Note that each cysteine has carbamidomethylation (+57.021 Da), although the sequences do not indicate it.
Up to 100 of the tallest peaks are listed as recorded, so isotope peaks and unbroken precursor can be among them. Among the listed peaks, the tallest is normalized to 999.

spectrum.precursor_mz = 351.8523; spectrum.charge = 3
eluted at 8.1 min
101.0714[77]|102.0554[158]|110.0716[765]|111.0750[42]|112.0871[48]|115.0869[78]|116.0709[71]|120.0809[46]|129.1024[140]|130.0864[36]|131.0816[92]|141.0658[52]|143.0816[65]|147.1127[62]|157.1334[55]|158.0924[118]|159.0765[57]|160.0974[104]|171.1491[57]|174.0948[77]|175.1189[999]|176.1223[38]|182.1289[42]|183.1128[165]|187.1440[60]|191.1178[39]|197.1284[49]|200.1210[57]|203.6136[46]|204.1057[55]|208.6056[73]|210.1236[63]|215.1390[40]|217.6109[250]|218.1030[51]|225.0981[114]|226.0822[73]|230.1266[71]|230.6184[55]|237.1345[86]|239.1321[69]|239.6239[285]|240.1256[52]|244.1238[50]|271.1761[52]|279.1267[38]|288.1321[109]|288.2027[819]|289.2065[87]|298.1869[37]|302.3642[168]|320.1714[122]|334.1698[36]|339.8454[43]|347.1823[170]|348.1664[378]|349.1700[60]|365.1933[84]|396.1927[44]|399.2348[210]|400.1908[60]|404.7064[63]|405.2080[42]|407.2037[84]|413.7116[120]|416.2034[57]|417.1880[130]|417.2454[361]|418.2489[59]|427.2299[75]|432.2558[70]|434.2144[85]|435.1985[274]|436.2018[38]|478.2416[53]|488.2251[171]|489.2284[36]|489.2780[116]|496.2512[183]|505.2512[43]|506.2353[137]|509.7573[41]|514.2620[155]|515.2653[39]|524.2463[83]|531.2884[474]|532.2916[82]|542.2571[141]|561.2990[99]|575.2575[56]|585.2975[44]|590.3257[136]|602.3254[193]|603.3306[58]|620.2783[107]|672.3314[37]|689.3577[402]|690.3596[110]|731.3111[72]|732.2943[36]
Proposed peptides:
1) QVHSANELR (confidence 99%)
Modified residues: none | Chemical formula: C43H72N16O15 | Bond coverage: 7 of 8 | Order taken from the database: Q1-V2
Marked peaks: 101.0714 -> a1, 102.0554 -> E immonium, 110.0716 -> H immonium, 111.0750 -> H immonium 13C, 112.0871 -> R-NH3 immonium, 131.0816 -> internal SA-CO, 141.0658 -> internal SA-H2O, 158.0924 -> y1-NH3, 159.0765 -> internal SA, 174.0948 -> b3-H2O²⁺, 175.1189 -> y1, 176.1223 -> y1 13C, 200.1210 -> y3-H2O²⁺, 210.1236 -> b2-H2O, 217.6109 -> b4-H2O²⁺, 218.1030 -> b4-NH3²⁺, 225.0981 -> internal HS, 237.1345 -> internal VH, 271.1761 -> y2-NH3, 288.2027 -> y2, 289.2065 -> y2 13C, 347.1823 -> b3-H2O, 348.1664 -> b3-NH3, 349.1700 -> b3-NH3 13C, 365.1933 -> b3, 399.2348 -> y3-H2O, 404.7064 -> y7-H2O²⁺, 405.2080 -> y7-H2O²⁺ 13C, 413.7116 -> y7²⁺, 417.2454 -> y3, 418.2489 -> y3 13C, 434.2144 -> b4-H2O, 435.1985 -> b4-NH3, 436.2018 -> b4-NH3 13C, 505.2512 -> b5-H2O, 506.2353 -> b5-NH3, 514.2620 -> y4-NH3, 515.2653 -> y4-NH3 13C, 531.2884 -> y4, 532.2916 -> y4 13C, 585.2975 -> y5-NH3, 602.3254 -> y5, 603.3306 -> y5 13C, 620.2783 -> b6-NH3, 672.3314 -> y6-NH3, 689.3577 -> y6, 690.3596 -> y6 13C

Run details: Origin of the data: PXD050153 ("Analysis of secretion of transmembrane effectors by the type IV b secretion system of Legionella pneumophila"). Source organism: Legionella pneumophila. Digestion enzyme: trypsin. The mass spectrometer used was Q Exactive, with HCD as the fragmentation method.